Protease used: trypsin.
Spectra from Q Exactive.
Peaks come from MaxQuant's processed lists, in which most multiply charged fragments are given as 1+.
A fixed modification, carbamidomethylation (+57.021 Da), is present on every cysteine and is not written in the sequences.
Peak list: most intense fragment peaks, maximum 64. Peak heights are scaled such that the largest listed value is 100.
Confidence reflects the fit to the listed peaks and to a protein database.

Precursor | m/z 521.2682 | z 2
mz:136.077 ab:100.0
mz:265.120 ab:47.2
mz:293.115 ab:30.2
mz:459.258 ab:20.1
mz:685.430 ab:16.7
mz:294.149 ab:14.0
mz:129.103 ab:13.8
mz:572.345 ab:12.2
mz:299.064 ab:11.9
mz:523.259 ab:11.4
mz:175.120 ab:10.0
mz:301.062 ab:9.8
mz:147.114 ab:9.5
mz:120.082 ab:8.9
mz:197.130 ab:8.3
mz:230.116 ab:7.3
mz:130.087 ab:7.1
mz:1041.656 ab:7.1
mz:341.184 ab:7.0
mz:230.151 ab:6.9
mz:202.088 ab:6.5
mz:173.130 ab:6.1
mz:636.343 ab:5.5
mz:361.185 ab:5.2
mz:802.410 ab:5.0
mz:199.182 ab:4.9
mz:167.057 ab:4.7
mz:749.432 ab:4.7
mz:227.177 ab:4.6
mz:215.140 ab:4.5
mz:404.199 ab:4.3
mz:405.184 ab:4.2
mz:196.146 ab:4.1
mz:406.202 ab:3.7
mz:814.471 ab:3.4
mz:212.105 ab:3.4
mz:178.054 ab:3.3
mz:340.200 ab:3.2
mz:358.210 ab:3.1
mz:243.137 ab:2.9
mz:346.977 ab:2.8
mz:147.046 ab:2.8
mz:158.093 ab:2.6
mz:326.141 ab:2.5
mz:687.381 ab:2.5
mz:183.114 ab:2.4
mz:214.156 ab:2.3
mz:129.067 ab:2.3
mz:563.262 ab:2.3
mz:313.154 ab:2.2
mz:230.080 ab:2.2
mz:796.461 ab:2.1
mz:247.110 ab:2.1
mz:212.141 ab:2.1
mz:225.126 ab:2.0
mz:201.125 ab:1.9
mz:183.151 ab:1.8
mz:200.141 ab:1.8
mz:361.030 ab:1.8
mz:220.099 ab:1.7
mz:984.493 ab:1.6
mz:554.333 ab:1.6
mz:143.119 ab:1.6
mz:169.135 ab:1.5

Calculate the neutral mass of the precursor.
Subtract 1.00728 from the m/z and multiply the result by 2: 1040.522 Da.

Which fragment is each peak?
136.08 Imm-Y; 265.12 a2; 293.12 b2; 459.26 y4-CH4SO; 685.43 y6-CH4SO; 294.15 y2; 129.10 y1-H2O; 572.35 y5-CH4SO; 523.26 y4; 147.11 y1; 197.13 internal-LT-H2O; 230.12 internal-TQ; 130.09 y1-NH3; 230.15 y2-CH4SO; 636.34 y5; 199.18 internal-LL-CO; 749.43 y6; 227.18 internal-LL; 215.14 internal-LT; 404.20 y3-H2O; 405.18 y3-NH3; 406.20 b3; 814.47 y7-CH4SO; 212.11 internal-TQ-H2O; 358.21 y3-CH4SO; 243.14 internal-EL; 225.13 internal-EL-H2O

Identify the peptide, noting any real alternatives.
YELLTQM[+15.9949]K
ID confidence: 0.99

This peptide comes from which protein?
Vacuolar protein sorting-associated protein 37A (VPS37A, Q8NEZ2), residues 301 to 308.

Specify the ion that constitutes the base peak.
m/z 136.077 represents Imm-Y, namely the immonium ion of tyrosine.

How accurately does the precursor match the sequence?
Theoretical m/z 521.2679; mass error +0.6 ppm.